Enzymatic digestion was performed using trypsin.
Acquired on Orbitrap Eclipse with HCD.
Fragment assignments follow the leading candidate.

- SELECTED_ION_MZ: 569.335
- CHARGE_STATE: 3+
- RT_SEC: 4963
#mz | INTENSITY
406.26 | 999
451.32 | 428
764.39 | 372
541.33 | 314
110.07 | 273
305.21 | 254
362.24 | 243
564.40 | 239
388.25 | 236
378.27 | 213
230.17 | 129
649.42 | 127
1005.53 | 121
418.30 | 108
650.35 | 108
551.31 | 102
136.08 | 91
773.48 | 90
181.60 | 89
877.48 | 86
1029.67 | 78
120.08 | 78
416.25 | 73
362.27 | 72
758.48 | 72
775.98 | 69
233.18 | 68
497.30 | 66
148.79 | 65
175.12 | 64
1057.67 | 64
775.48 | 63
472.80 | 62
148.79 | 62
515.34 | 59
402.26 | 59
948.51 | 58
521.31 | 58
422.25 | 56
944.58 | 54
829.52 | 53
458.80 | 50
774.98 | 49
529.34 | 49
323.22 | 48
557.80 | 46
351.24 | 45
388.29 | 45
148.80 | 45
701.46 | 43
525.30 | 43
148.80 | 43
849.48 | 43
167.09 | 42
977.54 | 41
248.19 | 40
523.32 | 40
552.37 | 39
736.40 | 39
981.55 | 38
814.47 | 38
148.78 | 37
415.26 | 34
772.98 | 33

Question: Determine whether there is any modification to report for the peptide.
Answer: Yes. On the peptide: a TMTpro tag on the N-terminus and a TMTpro tag on K10.

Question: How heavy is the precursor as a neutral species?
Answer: 1704.983 Da, calculated as (m/z − 1.00728) × 3.

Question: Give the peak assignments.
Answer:
immonium H: 110.07
tag ion: 305.21
y3++: 351.24
y5++: 415.26
b1: 418.30
y1: 451.32
b2: 521.31
y2: 564.40
b3: 650.35
y3: 701.46
a4: 736.40
y4: 758.48
b4: 764.39
y5: 829.52
a5: 849.48
b5: 877.48
b6: 948.51
a7: 977.54
b7: 1005.53

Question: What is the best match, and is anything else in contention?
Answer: (tmtpro)-LCENIAGHLK(tmtpro) (almost certain, 99%)

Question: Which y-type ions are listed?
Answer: y1, y2, y3, y4 and y5.